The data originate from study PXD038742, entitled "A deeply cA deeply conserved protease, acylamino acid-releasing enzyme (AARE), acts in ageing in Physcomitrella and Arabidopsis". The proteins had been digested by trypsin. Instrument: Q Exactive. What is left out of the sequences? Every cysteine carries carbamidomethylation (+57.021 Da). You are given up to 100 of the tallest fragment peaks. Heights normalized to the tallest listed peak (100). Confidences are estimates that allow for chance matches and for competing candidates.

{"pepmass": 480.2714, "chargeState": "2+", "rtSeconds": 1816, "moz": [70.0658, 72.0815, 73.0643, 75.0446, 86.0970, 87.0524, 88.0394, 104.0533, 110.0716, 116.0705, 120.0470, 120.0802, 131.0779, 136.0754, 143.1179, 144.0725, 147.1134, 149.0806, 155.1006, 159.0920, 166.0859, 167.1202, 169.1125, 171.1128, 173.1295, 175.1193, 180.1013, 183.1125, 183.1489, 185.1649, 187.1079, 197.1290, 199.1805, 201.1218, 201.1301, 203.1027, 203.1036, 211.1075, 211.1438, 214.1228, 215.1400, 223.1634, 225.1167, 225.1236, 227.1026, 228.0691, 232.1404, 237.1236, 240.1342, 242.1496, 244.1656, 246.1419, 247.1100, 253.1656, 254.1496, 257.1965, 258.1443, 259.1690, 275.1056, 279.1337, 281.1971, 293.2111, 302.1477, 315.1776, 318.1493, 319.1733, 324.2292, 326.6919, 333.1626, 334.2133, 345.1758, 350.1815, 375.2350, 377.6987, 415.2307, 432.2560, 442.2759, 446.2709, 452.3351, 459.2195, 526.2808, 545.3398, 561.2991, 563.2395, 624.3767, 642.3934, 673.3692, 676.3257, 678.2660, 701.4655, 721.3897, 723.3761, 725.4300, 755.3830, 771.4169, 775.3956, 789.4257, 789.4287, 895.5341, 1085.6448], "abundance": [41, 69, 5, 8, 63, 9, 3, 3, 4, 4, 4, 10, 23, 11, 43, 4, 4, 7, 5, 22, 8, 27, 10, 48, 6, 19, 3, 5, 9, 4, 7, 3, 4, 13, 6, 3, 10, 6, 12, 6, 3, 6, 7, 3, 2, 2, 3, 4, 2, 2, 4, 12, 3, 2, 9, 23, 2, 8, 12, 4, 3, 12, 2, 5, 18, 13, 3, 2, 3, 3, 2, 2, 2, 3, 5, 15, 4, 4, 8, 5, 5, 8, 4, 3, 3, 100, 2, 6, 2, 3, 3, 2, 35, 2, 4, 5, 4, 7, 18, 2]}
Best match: AVM[Oxidation]PIISGR
Match probability: 99%
Could also be: -
Mods: oxidation on M3
Elemental formula: C41H74N12O12S
Theoretical neutral mass: 958.5270 Da
Matched intensity: 57%
Cleavages seen: 7 of 8
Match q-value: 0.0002
Residues the ladder does not order: A1-V2
Assigned peaks: 175.1193 = y1, 232.1404 = y2, 319.1733 = y3, 432.2560 = y4, 545.3398 = y5, 642.3934 = y6, 789.4287 = y7, 171.1128 = b2, 318.1493 = b3, 302.1477 = y3-NH3, 415.2307 = y4-NH3, 624.3767 = y6-H2O, 725.4300 = y7-CH4SO, 771.4169 = y7-H2O, 254.1496 = b3-CH4SO, 143.1179 = a2, 173.1295 = int IS-CO, 183.1125 = int IS-H2O, 183.1489 = int PI-CO, 201.1218 = int IS, 211.1438 = int PI, 240.1342 = int ISG-H2O, 247.1100 = int VM[Oxidation], 258.1443 = int ISG, 324.2292 = int PII, 70.0658 = imm P, 72.0815 = imm V, 86.0970 = imm L/I, 104.0533 = imm M
Looks chimeric with: VSVDDAISR (2+), giving 187.1079 = b2, 375.2350 = y3, 446.2709 = y4, 561.2991 = y5, 676.3257 = y6, 775.3956 = y7